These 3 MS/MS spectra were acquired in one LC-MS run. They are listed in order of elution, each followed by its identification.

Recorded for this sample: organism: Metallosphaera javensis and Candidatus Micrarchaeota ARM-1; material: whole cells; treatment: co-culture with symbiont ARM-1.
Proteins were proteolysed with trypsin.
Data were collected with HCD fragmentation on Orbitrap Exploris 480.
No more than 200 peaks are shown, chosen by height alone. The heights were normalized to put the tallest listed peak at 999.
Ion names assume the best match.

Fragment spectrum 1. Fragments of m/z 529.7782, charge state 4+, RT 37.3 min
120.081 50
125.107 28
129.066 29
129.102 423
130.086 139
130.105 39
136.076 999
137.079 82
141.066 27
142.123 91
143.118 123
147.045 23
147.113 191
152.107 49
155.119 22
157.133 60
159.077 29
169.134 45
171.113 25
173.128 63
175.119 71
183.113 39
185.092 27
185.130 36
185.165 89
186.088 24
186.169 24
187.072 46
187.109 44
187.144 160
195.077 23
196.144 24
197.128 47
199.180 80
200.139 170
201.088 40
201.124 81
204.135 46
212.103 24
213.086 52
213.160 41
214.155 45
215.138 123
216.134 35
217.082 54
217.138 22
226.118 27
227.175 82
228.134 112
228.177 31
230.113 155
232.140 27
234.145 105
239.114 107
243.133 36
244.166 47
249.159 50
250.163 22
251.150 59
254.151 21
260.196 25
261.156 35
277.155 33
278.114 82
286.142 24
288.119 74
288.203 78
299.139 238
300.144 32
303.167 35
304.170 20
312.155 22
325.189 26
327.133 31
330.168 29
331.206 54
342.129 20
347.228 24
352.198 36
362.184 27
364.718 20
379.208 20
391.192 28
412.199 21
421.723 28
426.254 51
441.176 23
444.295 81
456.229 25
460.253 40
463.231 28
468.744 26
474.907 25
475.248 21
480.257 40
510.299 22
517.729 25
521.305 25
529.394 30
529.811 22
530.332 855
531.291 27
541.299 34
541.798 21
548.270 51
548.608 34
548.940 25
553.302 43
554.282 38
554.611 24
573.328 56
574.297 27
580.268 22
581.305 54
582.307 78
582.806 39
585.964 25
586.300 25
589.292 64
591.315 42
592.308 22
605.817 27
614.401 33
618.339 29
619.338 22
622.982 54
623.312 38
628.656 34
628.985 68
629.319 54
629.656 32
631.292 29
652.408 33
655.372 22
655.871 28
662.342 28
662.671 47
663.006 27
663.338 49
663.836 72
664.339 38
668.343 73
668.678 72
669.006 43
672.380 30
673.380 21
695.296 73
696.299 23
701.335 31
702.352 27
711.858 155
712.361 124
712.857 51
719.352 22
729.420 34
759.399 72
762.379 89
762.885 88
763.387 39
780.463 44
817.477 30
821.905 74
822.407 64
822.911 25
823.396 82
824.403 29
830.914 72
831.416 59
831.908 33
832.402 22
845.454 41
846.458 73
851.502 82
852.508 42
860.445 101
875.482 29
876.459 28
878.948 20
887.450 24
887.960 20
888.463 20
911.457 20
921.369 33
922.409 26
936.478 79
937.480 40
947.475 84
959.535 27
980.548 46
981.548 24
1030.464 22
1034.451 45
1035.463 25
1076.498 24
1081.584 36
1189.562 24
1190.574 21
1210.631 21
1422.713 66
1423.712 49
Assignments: 147.113: y1, 234.145: y2, 347.228: y3, 510.299: y4, 652.408: y5, 780.463: y6, 851.502: y7, 426.254: y7²⁺, 980.548: y8, 1081.584: y9, 541.299: y9²⁺, 1210.631: y10, 605.817: y10²⁺, 663.338: y11²⁺, 1422.713: y12, 711.858: y12²⁺, 474.907: y12³⁺, 762.379: y13²⁺, 830.914: y14²⁺, 554.282: y14³⁺, 887.450: y15²⁺, 668.343: y17³⁺, 215.138: b2, 129.102: y1-H2O, 130.086: y1-NH3, 216.134: y2-H2O, 821.905: y14-H2O²⁺, 878.948: y15-NH3²⁺, 197.128: b2-H2O, 325.189: b3-H2O, 187.144: a2, 342.129: int(PDE), 352.198: int(IHT), 379.208: int(QIH), 480.257: int(TQIH), 136.076: imm(Y), 130.105: y1-H2O 13C, 137.079: imm(Y) 13C, 541.798: y9²⁺ 13C, 663.836: y11²⁺ 13C, 664.339: y11²⁺ 13C2, 668.678: y17³⁺ 13C, 669.006: y17³⁺ 13C2, 712.361: y12²⁺ 13C, 712.857: y12²⁺ 13C2, 762.885: y13²⁺ 13C, 763.387: y13²⁺ 13C2, 822.407: y14-H2O²⁺ 13C, 822.911: y14-H2O²⁺ 13C2, 831.416: y14²⁺ 13C, 852.508: y7 13C, 887.960: y15²⁺ 13C, 888.463: y15²⁺ 13C2, 981.548: y8 13C, 1423.712: y12 13C
Likeliest peptide: LTQIHTPDETEAQK[Methyl]YLSK [highly likely]
Formula: C93H150N24O32 | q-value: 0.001 | Observed mass: 2115.084 Da | Residues the ladder does not order: none

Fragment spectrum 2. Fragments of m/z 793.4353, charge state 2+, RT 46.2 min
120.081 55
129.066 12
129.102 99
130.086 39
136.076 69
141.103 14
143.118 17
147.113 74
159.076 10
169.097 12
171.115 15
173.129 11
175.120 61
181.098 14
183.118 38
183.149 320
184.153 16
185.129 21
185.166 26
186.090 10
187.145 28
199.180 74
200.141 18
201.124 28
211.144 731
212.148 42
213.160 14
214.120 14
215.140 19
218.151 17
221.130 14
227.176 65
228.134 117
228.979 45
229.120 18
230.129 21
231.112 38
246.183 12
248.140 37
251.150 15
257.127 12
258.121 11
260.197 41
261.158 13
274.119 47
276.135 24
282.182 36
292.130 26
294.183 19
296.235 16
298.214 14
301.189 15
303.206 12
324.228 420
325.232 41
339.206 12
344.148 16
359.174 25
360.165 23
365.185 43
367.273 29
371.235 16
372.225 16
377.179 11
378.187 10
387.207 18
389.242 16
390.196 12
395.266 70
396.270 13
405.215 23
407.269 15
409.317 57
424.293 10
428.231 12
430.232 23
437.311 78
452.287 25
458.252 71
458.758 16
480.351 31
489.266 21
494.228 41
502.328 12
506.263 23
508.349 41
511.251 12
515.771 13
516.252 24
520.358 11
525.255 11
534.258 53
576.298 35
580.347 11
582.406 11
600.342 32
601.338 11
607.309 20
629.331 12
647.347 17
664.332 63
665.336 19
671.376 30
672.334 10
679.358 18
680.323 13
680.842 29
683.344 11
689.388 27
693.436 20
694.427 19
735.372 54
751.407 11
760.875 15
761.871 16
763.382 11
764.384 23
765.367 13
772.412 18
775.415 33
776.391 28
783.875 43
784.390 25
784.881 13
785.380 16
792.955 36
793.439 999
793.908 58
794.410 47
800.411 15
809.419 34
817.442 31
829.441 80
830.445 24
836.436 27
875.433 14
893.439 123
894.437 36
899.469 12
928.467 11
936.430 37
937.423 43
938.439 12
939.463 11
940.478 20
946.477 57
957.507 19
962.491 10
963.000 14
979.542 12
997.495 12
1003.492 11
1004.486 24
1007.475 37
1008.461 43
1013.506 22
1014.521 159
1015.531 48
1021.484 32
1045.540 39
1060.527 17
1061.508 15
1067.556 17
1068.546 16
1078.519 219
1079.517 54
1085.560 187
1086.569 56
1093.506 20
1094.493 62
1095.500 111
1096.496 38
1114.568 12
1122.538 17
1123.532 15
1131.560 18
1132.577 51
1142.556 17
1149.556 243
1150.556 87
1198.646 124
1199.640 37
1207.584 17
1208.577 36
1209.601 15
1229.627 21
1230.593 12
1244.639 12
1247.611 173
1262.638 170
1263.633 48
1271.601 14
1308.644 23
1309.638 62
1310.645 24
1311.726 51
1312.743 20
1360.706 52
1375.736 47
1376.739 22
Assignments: 147.113: y1, 218.151: y2, 365.185: y3, 494.228: y4, 607.309: y5, 664.332: y6, 735.372: y7, 893.439: y9, 511.251: y10²⁺, 1078.519: y11, 1149.556: y12, 1262.638: y13, 1375.736: y14, 211.144: b2, 324.228: b3, 437.311: b4, 508.349: b5, 693.436: b7, 129.102: y1-H2O, 130.086: y1-NH3, 200.141: y2-H2O, 201.124: y2-NH3, 301.189: y3-CH4SO, 430.232: y4-CH4SO, 671.376: y7-CH4SO, 829.441: y9-CH4SO, 875.433: y9-H2O, 1003.492: y10-H2O, 1014.521: y11-CH4SO, 1085.560: y12-CH4SO, 1198.646: y13-CH4SO, 1244.639: y13-H2O, 1311.726: y14-CH4SO, 679.358: y14-H2O²⁺, 183.149: a2, 296.235: a3, 409.317: a4, 480.351: a5, 793.439: precursor²⁺, 129.066: int(AG), 143.118: int(GL-CO), 159.076: int(GT), 171.115: int(GL), 185.129: int(IA), 199.180: int(LI-CO), 227.176: int(LI), 298.214: int(IIA), 184.153: a2 13C, 212.148: b2 13C, 325.232: b3 13C, 665.336: y6 13C, 830.445: y9-CH4SO 13C, 894.437: y9 13C, 1015.531: y11-CH4SO 13C, 1079.517: y11 13C, 1086.569: y12-CH4SO 13C, 1150.556: y12 13C, 1199.640: y13-CH4SO 13C, 1263.633: y13 13C, 1376.739: y14 13C
Likeliest peptide: PLIIAGQGTAGLEM[Oxidation]AK [almost certain]
Formula: C69H120N18O22S | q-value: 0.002 | Observed mass: 1584.856 Da | Residues the ladder does not order: P1-L2, G8-T9

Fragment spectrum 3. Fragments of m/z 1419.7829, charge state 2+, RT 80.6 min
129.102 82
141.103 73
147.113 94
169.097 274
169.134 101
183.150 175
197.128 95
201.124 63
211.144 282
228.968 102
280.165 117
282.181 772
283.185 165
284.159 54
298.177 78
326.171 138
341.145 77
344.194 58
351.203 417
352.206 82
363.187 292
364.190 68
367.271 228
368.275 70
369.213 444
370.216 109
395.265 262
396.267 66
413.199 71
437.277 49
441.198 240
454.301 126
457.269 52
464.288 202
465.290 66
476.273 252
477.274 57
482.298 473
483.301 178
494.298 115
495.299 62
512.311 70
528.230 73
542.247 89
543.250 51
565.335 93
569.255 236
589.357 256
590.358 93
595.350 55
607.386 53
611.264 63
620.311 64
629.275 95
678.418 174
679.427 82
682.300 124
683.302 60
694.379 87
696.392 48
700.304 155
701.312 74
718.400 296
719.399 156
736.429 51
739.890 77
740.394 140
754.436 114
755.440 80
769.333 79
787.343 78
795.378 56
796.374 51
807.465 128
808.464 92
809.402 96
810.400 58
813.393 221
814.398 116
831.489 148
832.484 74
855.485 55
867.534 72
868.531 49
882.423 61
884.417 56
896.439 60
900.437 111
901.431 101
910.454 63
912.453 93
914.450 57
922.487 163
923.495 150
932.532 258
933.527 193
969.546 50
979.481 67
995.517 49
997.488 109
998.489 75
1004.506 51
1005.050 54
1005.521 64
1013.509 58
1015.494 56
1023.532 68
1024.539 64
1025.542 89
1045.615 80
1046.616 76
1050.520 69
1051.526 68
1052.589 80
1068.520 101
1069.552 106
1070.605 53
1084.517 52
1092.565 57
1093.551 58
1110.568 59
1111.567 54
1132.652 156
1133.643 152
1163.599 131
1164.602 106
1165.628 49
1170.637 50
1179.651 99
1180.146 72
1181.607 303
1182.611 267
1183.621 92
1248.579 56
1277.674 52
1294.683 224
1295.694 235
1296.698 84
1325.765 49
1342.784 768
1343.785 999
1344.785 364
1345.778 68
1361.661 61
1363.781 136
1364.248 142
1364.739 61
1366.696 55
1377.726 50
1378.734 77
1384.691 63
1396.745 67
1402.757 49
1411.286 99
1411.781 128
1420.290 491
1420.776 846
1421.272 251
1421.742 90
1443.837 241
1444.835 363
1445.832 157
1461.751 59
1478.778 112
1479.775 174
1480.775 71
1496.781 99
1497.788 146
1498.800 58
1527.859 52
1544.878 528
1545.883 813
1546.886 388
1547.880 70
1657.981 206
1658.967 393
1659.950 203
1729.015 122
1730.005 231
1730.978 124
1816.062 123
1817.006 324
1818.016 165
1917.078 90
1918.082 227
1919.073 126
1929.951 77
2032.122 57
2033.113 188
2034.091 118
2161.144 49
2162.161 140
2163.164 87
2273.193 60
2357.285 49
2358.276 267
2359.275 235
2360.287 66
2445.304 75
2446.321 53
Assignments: 147.113: y1, 363.187: y3, 476.273: y4, 589.357: y5, 718.400: y6, 831.489: y7, 932.532: y8, 1045.615: y9, 1132.652: y10, 1342.784: y12, 1443.837: y13, 1544.878: y14, 1657.981: y15, 1729.015: y16, 211.144: b2, 282.181: b3, 395.265: b4, 482.298: b5, 678.418: b7, 807.465: b8, 922.487: b9, 129.102: y1-H2O, 1325.765: y12-NH3, 1527.859: y14-NH3, 464.288: b5-H2O, 183.150: a2, 367.271: a4, 454.301: a5, 280.165: int(LSP-H2O), 284.159: int(SPV), 298.177: int(LSP), 326.171: int(PVE), 369.213: int(PALS), 441.198: int(PVED), 457.269: int(LTIE), 512.311: int(PLSLT), 565.335: int(PALSPV), 283.185: b3 13C, 364.190: y3 13C, 368.275: a4 13C, 370.216: int(PALS) 13C, 396.267: b4 13C, 465.290: b5-H2O 13C, 477.274: y4 13C, 483.301: b5 13C, 590.358: y5 13C, 679.427: b7 13C, 719.399: y6 13C, 808.464: b8 13C, 923.495: b9 13C, 933.527: y8 13C, 1046.616: y9 13C, 1343.785: y12 13C, 1344.785: y12 13C2, 1345.778: y12 13C3, 1444.835: y13 13C, 1445.832: y13 13C2, 1545.883: y14 13C, 1546.886: y14 13C2, 1547.880: y14 13C3, 1730.005: y16 13C
Likeliest peptide: IPALSPVEDVSAITTPLSLTIELLSEK isolated at M+2 [highly likely]
Formula: C128H218N28O43 | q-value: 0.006 | Observed mass: 2837.551 Da (M+2 peak) | Residues the ladder does not order: I1-P2, P6-V7, V10-S11, P16-L17, S25-E26